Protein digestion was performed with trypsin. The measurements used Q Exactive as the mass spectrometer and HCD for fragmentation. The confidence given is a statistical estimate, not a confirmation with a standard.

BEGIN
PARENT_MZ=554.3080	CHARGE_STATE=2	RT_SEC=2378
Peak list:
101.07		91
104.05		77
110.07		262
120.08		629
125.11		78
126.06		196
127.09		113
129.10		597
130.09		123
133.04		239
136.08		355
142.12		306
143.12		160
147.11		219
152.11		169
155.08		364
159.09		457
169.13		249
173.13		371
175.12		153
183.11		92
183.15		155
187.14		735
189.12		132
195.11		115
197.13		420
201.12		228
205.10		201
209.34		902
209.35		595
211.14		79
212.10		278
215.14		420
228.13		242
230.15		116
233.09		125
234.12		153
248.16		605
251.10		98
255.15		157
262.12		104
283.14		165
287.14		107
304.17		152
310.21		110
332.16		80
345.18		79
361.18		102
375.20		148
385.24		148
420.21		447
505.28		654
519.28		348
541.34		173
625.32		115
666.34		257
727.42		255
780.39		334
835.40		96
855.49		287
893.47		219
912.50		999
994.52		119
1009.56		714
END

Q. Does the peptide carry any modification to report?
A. Nope.

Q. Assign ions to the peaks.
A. y1 +K at 147.11 | y2 +T at 248.16 | y4 +GD at 420.21 | y5 +V at 519.28 | y6 +F at 666.34 | y7 +N at 780.39 | y8 +L at 893.47 | y9 +T at 994.52 | b2 +LT at 215.14 | y1-H2O at 129.10 | y1-NH3 at 130.09 | y2-H2O at 230.15 | y3-H2O at 345.18 | b2-H2O at 197.13 | b3-H2O at 310.21 | a2 at 187.14 | FVG internal at 304.17 | NFV internal at 361.18 | LNF internal at 375.20 | F immonium at 120.08

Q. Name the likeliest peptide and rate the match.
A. LTLNFVGDTK - high